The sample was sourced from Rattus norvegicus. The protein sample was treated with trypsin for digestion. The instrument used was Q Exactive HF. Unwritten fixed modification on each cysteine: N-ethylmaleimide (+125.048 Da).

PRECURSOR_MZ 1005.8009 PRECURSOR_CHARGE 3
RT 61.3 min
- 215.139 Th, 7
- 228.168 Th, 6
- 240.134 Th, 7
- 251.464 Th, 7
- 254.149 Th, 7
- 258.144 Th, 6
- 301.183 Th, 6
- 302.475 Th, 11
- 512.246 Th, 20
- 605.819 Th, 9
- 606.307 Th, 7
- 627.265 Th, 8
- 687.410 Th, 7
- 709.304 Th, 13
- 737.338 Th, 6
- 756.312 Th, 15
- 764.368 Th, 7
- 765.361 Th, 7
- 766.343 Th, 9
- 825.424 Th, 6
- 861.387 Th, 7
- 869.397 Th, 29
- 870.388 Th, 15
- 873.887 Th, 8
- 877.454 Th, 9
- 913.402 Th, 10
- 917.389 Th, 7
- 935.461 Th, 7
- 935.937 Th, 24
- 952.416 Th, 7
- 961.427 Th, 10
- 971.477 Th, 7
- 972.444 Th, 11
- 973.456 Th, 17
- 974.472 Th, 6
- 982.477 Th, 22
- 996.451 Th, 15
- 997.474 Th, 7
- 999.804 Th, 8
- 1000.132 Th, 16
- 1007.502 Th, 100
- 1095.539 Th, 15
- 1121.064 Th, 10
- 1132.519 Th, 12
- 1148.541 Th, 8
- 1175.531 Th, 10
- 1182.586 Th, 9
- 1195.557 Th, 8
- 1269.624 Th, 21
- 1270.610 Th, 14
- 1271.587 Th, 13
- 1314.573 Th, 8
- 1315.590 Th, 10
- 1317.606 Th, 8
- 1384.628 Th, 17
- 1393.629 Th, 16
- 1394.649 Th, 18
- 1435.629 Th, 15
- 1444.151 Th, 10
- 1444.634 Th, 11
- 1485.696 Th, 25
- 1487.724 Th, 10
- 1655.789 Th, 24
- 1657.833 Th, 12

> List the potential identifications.
KTASSYDYGYSHGLTDSSLLLEDYSSR
Confidence in the match: very strong, 99%

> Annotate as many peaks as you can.
301.18 [b3], 512.25 [y4], 627.27 [y5], 709.30 [b13^2+], 756.31 [y6], 869.40 [y7], 873.89 [b16^2+], 917.39 [b17^2+], 952.42 [b18-NH3^2+], 982.48 [y8], 999.80 [p-H2O^3+], 1000.13 [p-NH3^3+], 1095.54 [y9], 1182.59 [y10], 1269.62 [y11], 1314.57 [y23^2+], 1384.63 [y25-H2O^2+], 1393.63 [y25^2+], 1435.63 [y26-NH3^2+], 1444.15 [y26^2+], 1485.70 [y13], 1655.79 [y15]

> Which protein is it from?
Myomesin-1 (Myom1, A0A8I6GBP8), residues 95 to 121.

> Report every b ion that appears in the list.
b3, b13, b16 and b17.

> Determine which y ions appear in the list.
y4, y5, y6, y7, y8, y9, y10, y11, y13, y15, y23, y25 and y26.